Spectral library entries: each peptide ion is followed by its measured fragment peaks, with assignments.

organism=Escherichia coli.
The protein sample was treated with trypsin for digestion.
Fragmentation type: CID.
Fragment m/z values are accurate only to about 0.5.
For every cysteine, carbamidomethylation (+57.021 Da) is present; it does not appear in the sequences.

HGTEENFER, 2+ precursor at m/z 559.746
m_z 171.1 int 2
m_z 175.2 int 2 ion y1
m_z 185.1 int 1
m_z 195.1 int 10 ion b2
m_z 199.2 int 1
m_z 216.1 int 2
m_z 222.1 int 1
m_z 227.1 int 1
m_z 239.2 int 5
m_z 240.1 int 5
m_z 243.2 int 7
m_z 244.2 int 2
m_z 258.1 int 10
m_z 261.1 int 2
m_z 276.1 int 8
m_z 284.2 int 8
m_z 296.1 int 1
m_z 300.2 int 3
m_z 314.2 int 4
m_z 316.2 int 2
m_z 342.1 int 3
m_z 345.2 int 1
m_z 368.2 int 1
m_z 371.2 int 1
m_z 385.2 int 7
m_z 386.2 int 1
m_z 389.2 int 17
m_z 390.2 int 2
m_z 407.2 int 1
m_z 413.2 int 14
m_z 414.2 int 2
m_z 425.2 int 3 ion b4
m_z 430.3 int 1
m_z 431.2 int 3
m_z 442.2 int 1
m_z 451.1 int 1
m_z 458.3 int 2
m_z 460.2 int 5
m_z 461.3 int 1
m_z 467.2 int 1
m_z 474.1 int 2
m_z 476.2 int 2
m_z 477.3 int 1
m_z 478.6 int 2
m_z 482.1 int 1
m_z 487.4 int 1
m_z 488.2 int 1
m_z 497.1 int 1
m_z 502.3 int 1
m_z 503.2 int 1
m_z 507.8 int 4
m_z 510.7 int 1
m_z 515.5 int 2
m_z 516.3 int 1
m_z 523.5 int 2
m_z 524.3 int 4
m_z 525.3 int 2
m_z 527.4 int 1
m_z 529.4 int 2
m_z 531.4 int 3
m_z 532.7 int 2
m_z 533.5 int 1
m_z 536.4 int 1
m_z 537.5 int 2
m_z 538.2 int 1
m_z 539.3 int 1
m_z 541.4 int 19
m_z 542.3 int 16
m_z 543.2 int 2
m_z 550.1 int 5
m_z 550.9 int 100 ion precursor-18^2
m_z 552.0 int 3
m_z 553.5 int 2
m_z 554.3 int 1
m_z 565.3 int 3 ion y4
m_z 572.3 int 1
m_z 644.3 int 2
m_z 694.3 int 6 ion y5
m_z 695.2 int 2 ion y5 iso1
m_z 773.4 int 2
m_z 774.4 int 1
m_z 815.3 int 2
m_z 823.4 int 6 ion y6
m_z 824.3 int 2 ion y6 iso1
m_z 902.5 int 7
m_z 903.5 int 3
m_z 906.4 int 9 ion y7-18
m_z 907.4 int 4
m_z 924.4 int 15 ion y7
m_z 925.4 int 6 ion y7 iso1
m_z 926.4 int 2
m_z 944.4 int 5 ion b8
m_z 945.4 int 2 ion b8 iso1
m_z 963.5 int 3 ion y8-18
m_z 964.4 int 1
m_z 981.5 int 26 ion y8
m_z 982.4 int 9 ion y8 iso1
Conf.: confident

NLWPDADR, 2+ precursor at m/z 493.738
m_z 155.1 int 2
m_z 159.1 int 9 ion imm(W)
m_z 187.1 int 2
m_z 200.2 int 14 ion a2
m_z 201.1 int 2
m_z 221.1 int 2
m_z 228.1 int 13 ion b2
m_z 229.1 int 2
m_z 252.1 int 5
m_z 280.0 int 2
m_z 308.2 int 3
m_z 310.2 int 2
m_z 323.1 int 2
m_z 325.2 int 5
m_z 326.3 int 2
m_z 335.2 int 2
m_z 340.0 int 3
m_z 341.1 int 4
m_z 342.1 int 6
m_z 353.5 int 3
m_z 361.1 int 2 ion y3
m_z 365.2 int 3
m_z 369.2 int 2
m_z 374.0 int 5
m_z 378.2 int 2
m_z 380.2 int 11 ion y6^2
m_z 381.2 int 3
m_z 386.4 int 5
m_z 397.3 int 2 ion b3-17
m_z 405.3 int 4
m_z 408.4 int 4
m_z 414.2 int 54 ion b3
m_z 415.2 int 13 ion b3 iso1
m_z 418.1 int 4
m_z 419.8 int 2
m_z 420.9 int 5
m_z 422.0 int 3
m_z 423.1 int 2
m_z 424.2 int 2
m_z 429.0 int 2
m_z 430.2 int 5
m_z 431.1 int 3
m_z 435.5 int 2
m_z 436.7 int 3
m_z 440.1 int 3
m_z 443.8 int 2
m_z 444.9 int 4
m_z 448.3 int 4
m_z 449.1 int 4
m_z 450.1 int 5
m_z 452.0 int 3
m_z 456.8 int 3
m_z 458.0 int 6
m_z 459.0 int 5
m_z 460.0 int 2
m_z 461.0 int 3
m_z 462.2 int 14
m_z 464.0 int 2
m_z 465.2 int 7
m_z 466.3 int 7
m_z 467.3 int 2
m_z 470.4 int 4
m_z 471.5 int 4
m_z 472.4 int 6
m_z 473.5 int 4
m_z 475.2 int 10
m_z 476.2 int 38 ion y4
m_z 477.1 int 13 ion y4 iso1
m_z 478.1 int 6
m_z 479.4 int 6
m_z 481.6 int 10
m_z 482.3 int 12
m_z 483.1 int 2
m_z 484.5 int 31 ion precursor-18^2
m_z 485.4 int 19
m_z 487.5 int 17
m_z 488.3 int 4
m_z 511.7 int 4
m_z 549.6 int 9
m_z 558.2 int 4
m_z 559.3 int 2
m_z 573.2 int 100 ion y5
m_z 574.2 int 26 ion y5 iso1
m_z 580.3 int 3
m_z 587.6 int 2
m_z 606.2 int 5
m_z 625.2 int 12
m_z 626.7 int 6
m_z 632.1 int 2
m_z 640.4 int 2
m_z 647.1 int 5
m_z 659.3 int 5
m_z 682.6 int 2
m_z 687.2 int 8
m_z 706.4 int 2
m_z 755.3 int 2
m_z 759.3 int 56 ion y6
m_z 760.3 int 18 ion y6 iso1
m_z 772.5 int 2
m_z 786.5 int 2
Conf.: probable

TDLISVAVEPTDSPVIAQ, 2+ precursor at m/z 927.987
m_z 331.3 int 4 ion y3
m_z 501.3 int 5
m_z 502.4 int 5 ion a5
m_z 527.3 int 8 ion y5
m_z 565.3 int 4
m_z 569.4 int 5
m_z 579.3 int 4
m_z 597.3 int 7 ion y6-17
m_z 611.3 int 11 ion b6-18
m_z 614.3 int 5 ion y6
m_z 629.4 int 15 ion b6
m_z 630.3 int 6 ion b6 iso1
m_z 668.3 int 19
m_z 682.3 int 7 ion b7-18
m_z 684.4 int 7
m_z 692.3 int 10
m_z 700.2 int 7
m_z 702.3 int 5
m_z 710.4 int 14
m_z 711.3 int 4
m_z 726.0 int 5
m_z 729.3 int 7 ion y7
m_z 742.3 int 7
m_z 745.3 int 7
m_z 753.3 int 6
m_z 761.2 int 11
m_z 761.9 int 5
m_z 763.3 int 12
m_z 764.4 int 6
m_z 769.4 int 5
m_z 778.3 int 5
m_z 781.4 int 69 ion b8-18
m_z 782.4 int 17 ion b8-18 iso1
m_z 797.3 int 28
m_z 799.5 int 38 ion b8
m_z 802.3 int 13
m_z 803.4 int 12
m_z 811.2 int 23
m_z 812.1 int 4
m_z 813.8 int 7
m_z 840.2 int 4
m_z 843.8 int 6
m_z 846.1 int 22
m_z 846.8 int 13
m_z 850.6 int 5
m_z 853.5 int 5
m_z 854.8 int 9
m_z 876.1 int 6
m_z 881.7 int 10
m_z 882.6 int 8
m_z 883.5 int 4
m_z 886.4 int 9
m_z 887.4 int 5
m_z 889.1 int 6
m_z 891.6 int 8
m_z 892.5 int 4
m_z 896.2 int 5
m_z 897.6 int 4
m_z 898.6 int 6
m_z 899.4 int 8
m_z 900.4 int 10
m_z 905.7 int 8
m_z 909.4 int 24 ion y9-18
m_z 910.5 int 61 ion b9-18 or y9-17
m_z 911.6 int 10
m_z 915.5 int 5
m_z 916.6 int 8
m_z 919.2 int 6
m_z 933.2 int 8
m_z 948.0 int 15
m_z 948.9 int 7
m_z 965.4 int 4
m_z 979.8 int 5
m_z 989.9 int 13
m_z 1004.1 int 6
m_z 1018.6 int 11
m_z 1019.4 int 4
m_z 1056.5 int 100 ion y10
m_z 1057.6 int 29 ion y10 iso1
m_z 1072.6 int 5
m_z 1095.2 int 4
m_z 1131.5 int 5
m_z 1140.1 int 9
m_z 1141.3 int 6
m_z 1143.2 int 6
m_z 1155.4 int 9 ion y11
m_z 1161.9 int 4
m_z 1175.8 int 7
m_z 1226.7 int 44 ion y12
m_z 1227.6 int 13 ion y12 iso1
m_z 1241.7 int 5 ion b12
m_z 1243.9 int 6
m_z 1303.7 int 4
m_z 1308.6 int 5 ion y13-17
m_z 1310.6 int 4 ion b13-18
m_z 1412.7 int 10 ion y14
m_z 1522.9 int 4
m_z 1637.7 int 9 ion b16
m_z 1638.9 int 7
m_z 1708.9 int 8 ion b17
Conf.: confident

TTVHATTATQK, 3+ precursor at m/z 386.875
m_z 175.1 int 2 ion a2
m_z 203.1 int 3 ion b2
m_z 253.7 int 5
m_z 254.3 int 1
m_z 267.8 int 5
m_z 296.3 int 1
m_z 297.2 int 1
m_z 303.8 int 1
m_z 324.8 int 1
m_z 338.2 int 4
m_z 339.3 int 1
m_z 347.0 int 2
m_z 347.6 int 1
m_z 360.5 int 2
m_z 366.4 int 11
m_z 369.0 int 4
m_z 370.0 int 1
m_z 372.1 int 1
m_z 375.0 int 27
m_z 376.1 int 2
m_z 377.6 int 1
m_z 381.0 int 100 ion precursor-18^3
m_z 397.1 int 3
m_z 402.2 int 2
m_z 466.2 int 3
m_z 469.9 int 3 ion y9-18^2
m_z 479.0 int 20 ion y9^2
m_z 520.3 int 1
m_z 529.2 int 2
m_z 529.8 int 3
m_z 534.2 int 1
m_z 534.9 int 2
m_z 548.2 int 1
m_z 567.2 int 1
m_z 574.2 int 2
m_z 624.3 int 5
m_z 625.3 int 1
Conf.: probable